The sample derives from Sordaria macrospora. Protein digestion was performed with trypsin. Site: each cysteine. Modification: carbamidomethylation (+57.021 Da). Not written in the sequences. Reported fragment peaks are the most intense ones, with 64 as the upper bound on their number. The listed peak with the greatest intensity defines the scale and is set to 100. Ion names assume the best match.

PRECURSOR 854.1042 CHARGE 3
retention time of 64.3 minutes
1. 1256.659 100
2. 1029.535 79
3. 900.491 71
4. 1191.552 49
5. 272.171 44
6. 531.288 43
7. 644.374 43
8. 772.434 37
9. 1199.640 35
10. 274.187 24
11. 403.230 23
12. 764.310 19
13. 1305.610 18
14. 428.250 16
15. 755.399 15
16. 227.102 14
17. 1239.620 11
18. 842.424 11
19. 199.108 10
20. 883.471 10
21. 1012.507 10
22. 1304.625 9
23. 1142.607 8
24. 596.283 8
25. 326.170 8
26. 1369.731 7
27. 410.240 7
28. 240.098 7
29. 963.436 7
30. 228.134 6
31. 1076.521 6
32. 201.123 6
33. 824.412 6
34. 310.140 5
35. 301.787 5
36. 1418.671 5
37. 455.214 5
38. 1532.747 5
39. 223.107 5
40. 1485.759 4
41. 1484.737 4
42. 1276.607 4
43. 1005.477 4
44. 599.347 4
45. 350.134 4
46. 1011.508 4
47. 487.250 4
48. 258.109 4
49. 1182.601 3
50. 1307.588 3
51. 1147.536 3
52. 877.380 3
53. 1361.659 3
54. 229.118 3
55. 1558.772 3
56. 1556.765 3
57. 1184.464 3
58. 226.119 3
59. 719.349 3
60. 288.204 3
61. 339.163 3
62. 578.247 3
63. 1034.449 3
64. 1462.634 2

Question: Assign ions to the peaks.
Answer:
199.108	internal-PT
201.123	a2
228.134	internal-IGG
229.118	b2
240.098	internal-EQ-18
258.109	internal-EQ
274.187	y2
350.134	internal-YAD
403.230	y3
410.240	b4-18
428.250	b4
531.288	y4
578.247	internal-PTESY
596.283	b11^2+
644.374	y5
755.399	b7
772.434	y6
824.412	b8-18
842.424	b8
883.471	y7-17
900.491	y7
1005.477	b9
1011.508	y8-18
1012.507	y8-17
1029.535	y8
1076.521	b10
1142.607	y9
1182.601	y10-17
1191.552	b11
1199.640	y10
1239.620	y11-17
1256.659	y11
1304.625	b12
1361.659	b13
1369.731	y12
1418.671	b14

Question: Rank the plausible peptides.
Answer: LDKAPTESYADIGGLEQQIQEVR
Chance of being right: 0.99